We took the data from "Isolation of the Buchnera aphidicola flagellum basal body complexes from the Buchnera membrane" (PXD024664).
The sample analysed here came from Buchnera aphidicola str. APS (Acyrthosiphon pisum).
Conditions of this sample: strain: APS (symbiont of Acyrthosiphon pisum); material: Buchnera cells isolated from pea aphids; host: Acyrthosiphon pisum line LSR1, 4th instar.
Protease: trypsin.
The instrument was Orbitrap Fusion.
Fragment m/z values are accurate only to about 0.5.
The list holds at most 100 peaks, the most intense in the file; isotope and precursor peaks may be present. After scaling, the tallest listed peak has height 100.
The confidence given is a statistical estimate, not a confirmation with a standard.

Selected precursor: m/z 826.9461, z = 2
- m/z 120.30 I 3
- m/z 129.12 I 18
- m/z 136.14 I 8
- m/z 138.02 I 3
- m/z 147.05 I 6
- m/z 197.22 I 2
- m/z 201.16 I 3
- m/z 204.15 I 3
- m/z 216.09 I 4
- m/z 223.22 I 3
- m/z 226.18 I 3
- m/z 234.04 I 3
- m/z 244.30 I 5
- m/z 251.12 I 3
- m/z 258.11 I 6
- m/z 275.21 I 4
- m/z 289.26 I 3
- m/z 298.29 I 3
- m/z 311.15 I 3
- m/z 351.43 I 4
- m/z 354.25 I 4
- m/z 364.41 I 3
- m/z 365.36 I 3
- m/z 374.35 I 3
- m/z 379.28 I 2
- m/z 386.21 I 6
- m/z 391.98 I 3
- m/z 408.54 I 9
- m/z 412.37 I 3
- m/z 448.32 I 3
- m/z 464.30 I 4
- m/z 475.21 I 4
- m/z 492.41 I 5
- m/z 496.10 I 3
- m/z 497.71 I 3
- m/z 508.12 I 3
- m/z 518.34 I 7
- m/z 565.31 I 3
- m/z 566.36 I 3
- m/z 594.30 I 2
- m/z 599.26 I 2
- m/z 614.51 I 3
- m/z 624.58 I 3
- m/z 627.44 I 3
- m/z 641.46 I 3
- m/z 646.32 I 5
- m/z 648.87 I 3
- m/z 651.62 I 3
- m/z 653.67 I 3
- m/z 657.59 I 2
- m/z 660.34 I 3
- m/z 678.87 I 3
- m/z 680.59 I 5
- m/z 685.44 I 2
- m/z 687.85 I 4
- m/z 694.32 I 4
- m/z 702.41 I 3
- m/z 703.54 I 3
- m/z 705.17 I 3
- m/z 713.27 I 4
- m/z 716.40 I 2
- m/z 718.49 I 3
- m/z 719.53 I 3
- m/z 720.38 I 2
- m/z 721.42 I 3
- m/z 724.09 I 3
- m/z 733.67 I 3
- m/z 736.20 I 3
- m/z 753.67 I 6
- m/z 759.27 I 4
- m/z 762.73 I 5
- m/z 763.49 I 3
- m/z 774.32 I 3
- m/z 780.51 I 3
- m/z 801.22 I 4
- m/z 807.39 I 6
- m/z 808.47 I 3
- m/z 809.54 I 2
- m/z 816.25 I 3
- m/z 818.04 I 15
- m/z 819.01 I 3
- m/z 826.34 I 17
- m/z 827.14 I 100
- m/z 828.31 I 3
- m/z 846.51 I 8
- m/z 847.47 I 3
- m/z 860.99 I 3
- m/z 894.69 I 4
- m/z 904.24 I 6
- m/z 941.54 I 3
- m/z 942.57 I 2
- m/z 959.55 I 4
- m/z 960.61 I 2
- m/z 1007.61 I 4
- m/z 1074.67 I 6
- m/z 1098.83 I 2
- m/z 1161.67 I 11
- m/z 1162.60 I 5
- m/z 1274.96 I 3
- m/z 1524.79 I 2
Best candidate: KSYISDISIKNEQK
Chance of being right: 99%
Error: -0.3 ppm
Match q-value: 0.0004
Protein: Flagellar motor switch protein FliG (fliG, P57176)
Neutral mass: 1651.878 Da
Peak identities: y1-H2O 129.12 | Y immonium 136.14 | y1 147.05 | b2 216.09 | y2-NH3 258.11 | y2 275.21 | b3 379.28 | y3-H2O 386.21 | a4 464.30 | b4-NH3 475.21 | b4 492.41 | y4 518.34 | y5 646.32 | b6 694.32 | y12^2+ 719.53 | y6 759.27 | b7 807.39 | b7 M+1 808.47 | parent-H2O^2+ 818.04 | y7 846.51 | y7 M+1 847.47 | y8-H2O 941.54 | y8 959.55 | y8 M+1 960.61 | b9 1007.61 | y9 1074.67 | y10 1161.67 | y10 M+1 1162.60 | y13 1524.79